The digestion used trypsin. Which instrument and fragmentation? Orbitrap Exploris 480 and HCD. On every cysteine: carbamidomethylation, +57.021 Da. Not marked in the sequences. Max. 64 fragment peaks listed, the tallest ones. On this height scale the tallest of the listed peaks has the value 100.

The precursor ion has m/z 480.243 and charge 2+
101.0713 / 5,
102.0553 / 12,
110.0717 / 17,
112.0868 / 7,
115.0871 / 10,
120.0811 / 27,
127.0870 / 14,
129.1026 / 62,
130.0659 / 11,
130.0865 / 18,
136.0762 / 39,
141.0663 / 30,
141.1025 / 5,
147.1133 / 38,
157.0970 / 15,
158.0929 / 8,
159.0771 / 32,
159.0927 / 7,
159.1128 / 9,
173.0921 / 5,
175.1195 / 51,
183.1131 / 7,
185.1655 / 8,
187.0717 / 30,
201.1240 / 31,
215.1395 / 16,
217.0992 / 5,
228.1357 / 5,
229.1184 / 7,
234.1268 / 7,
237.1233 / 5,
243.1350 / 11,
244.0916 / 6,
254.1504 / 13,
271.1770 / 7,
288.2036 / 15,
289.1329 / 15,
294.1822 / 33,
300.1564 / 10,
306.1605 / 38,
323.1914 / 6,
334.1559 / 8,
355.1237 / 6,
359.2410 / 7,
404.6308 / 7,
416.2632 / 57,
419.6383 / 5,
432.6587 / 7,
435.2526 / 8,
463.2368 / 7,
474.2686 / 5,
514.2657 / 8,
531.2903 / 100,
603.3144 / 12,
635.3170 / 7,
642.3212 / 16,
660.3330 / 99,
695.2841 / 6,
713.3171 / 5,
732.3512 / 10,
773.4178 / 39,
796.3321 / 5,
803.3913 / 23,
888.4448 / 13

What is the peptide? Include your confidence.
1) GVAEEDALR, probability 99%

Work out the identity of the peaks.
y1 (175.12); y2 (288.20); y3 (359.24); y4 (474.27); y5 (603.31); y6 (732.35); y7 (803.39); b2 (157.10); b3 (228.14); y1-NH3 (158.09); y2-NH3 (271.18); a2 (129.10); Imm-E (102.06); Imm-R-NH3 (112.09)